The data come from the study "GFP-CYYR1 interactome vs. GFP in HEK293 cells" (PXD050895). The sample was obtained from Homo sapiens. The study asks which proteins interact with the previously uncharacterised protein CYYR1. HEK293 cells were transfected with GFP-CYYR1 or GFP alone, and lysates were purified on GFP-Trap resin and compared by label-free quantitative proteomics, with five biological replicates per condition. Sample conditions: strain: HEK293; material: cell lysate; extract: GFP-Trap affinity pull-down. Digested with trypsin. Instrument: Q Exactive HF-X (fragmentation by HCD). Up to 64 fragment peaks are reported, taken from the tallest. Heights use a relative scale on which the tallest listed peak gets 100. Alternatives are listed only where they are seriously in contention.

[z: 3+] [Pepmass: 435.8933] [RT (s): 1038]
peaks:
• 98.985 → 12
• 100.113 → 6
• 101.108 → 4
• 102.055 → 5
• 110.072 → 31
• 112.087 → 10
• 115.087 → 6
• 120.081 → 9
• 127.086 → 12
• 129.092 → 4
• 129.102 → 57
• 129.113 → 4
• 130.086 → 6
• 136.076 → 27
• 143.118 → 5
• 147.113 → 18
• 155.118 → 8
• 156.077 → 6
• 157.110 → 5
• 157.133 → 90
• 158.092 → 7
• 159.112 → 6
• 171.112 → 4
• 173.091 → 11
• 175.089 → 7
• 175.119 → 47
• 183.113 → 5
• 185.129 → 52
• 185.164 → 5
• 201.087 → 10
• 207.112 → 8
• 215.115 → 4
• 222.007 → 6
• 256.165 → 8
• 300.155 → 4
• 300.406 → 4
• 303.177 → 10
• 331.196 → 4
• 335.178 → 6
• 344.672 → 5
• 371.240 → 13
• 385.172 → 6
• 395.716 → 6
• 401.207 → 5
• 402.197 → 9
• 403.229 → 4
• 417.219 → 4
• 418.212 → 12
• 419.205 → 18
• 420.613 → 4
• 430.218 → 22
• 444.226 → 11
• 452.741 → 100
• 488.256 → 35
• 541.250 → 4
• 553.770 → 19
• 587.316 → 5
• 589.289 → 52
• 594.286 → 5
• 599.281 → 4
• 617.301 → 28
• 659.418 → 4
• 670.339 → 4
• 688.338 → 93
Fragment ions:
a1 101.108
imm R-NH3 112.087
imm F 120.081
imm R 129.113
y1-H2O 157.110
y1-NH3 158.092
y1 175.119
b2-NH3 183.113
b4-NH3 385.172
b4 402.197
precursor-NH3+++ 430.218
y7-NH3++ 444.226
y7++ 452.741
y9++ 553.770
y10++ 589.289
Candidate peptides:
1. KASDPNRFTNR [90%]
Elemental formula: C54H88N20O18
Calculated mass: 1304.6585 Da
Precursor mass error: -0.4 ppm
Explained intensity: 31%
Cleavages seen: 4 of 10
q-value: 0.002
Source protein: Protein regulator of cytokinesis 1 (PRC1, O43663)
Taxon: Homo sapiens
Observed mass: 1304.658 Da
Order not shown by the fragments: S3-D4, P5-N10